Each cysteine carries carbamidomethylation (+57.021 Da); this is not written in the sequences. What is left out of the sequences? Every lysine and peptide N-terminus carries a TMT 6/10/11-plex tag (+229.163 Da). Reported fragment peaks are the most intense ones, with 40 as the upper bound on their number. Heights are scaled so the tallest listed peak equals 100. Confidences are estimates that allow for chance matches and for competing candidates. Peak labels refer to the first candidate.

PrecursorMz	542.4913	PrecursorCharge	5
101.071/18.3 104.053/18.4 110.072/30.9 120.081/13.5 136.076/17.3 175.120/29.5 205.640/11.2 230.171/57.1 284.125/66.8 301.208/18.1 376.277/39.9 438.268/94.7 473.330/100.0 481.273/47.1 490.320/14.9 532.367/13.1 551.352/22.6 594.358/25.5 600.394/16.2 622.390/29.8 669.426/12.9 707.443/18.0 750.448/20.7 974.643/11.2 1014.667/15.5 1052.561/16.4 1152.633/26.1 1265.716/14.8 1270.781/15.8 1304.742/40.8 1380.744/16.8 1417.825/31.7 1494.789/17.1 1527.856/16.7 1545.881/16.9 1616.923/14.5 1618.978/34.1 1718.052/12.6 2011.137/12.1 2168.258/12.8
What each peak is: {"y1 +K": 376.277, "y2 +N": 490.320, "b2 +NH": 481.273, "b3 +I": 594.358, "b4 +L": 707.443, "imm Q": 101.071, "imm M": 104.053, "imm H": 110.072, "tag ion": 230.171}
Candidate: NHILPPMDHSTISLQM[+15.9949]GTNK
Confidence: favoured, 65%
Competing matches: NHILPPM[+15.9949]DHSTISLQMGTNK [outside chance, 25%]
The fragments leave the site open.
Protein match: Calponin-2 (CNN2, Q99439); Location: 195-214; Taxon: Homo sapiens; Measured neutral mass: 2707.420 Da

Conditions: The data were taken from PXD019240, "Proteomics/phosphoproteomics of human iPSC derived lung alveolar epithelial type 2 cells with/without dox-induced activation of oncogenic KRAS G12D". The sample analysed here came from Homo sapiens. Sample details: strain: iPSC line with NKX2-1 GFP and SFTPC tdTomato reporters; material: iPSC-derived alveolar epithelial type 2 cells; genotype: doxycycline-inducible KRAS G12D in AAVS1; extract: whole proteome; tmt mix: doxycycline vs vehicle. Proteins were proteolysed with trypsin. The mass spectrometer used for acquisition was Q Exactive HF-X. Processing: isotope clusters collapsed and converted to charge 1; other peaks left as measured.